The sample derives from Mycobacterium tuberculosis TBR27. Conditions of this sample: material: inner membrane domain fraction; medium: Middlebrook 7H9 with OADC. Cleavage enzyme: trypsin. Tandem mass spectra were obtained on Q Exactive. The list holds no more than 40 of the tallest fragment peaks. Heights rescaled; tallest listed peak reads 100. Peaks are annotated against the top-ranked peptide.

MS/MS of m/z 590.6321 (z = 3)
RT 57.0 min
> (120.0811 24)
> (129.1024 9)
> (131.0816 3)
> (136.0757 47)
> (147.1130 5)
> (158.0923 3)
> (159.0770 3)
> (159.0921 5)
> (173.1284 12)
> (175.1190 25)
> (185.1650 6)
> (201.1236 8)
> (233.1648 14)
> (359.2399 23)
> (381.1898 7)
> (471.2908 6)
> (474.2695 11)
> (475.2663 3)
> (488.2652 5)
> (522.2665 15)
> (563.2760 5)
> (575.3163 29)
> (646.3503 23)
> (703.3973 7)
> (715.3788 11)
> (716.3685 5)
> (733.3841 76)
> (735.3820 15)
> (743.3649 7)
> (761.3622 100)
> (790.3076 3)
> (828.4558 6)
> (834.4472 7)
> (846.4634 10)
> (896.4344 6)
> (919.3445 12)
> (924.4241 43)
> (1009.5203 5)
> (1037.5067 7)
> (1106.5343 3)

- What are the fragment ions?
  y1 +R 175.1190
y3 +AL 359.2399
y4 +D 474.2695
y5 +T 575.3163
y7 +SA 733.3841
y8 +L 846.4634
y9 +Y 1009.5203
b4 488.2652
b7 +TGD 761.3622
b7++ 381.1898
b8 +Y 924.4241
b9 +L 1037.5067
y1-NH3 158.0923
y7-H2O 715.3788
y8-H2O 828.4558
b10-H2O 1106.5343
a8 896.4344
int(TG-CO) 131.0816
int(TG) 159.0770
int(SL-CO) 173.1284
int(SL) 201.1236
Imm-Y 136.0757
y4 iso1 475.2663

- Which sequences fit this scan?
  RMSLTGDYLSATDALR (very strong, 99%)

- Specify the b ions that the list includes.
  b4, b7, b8 and b9.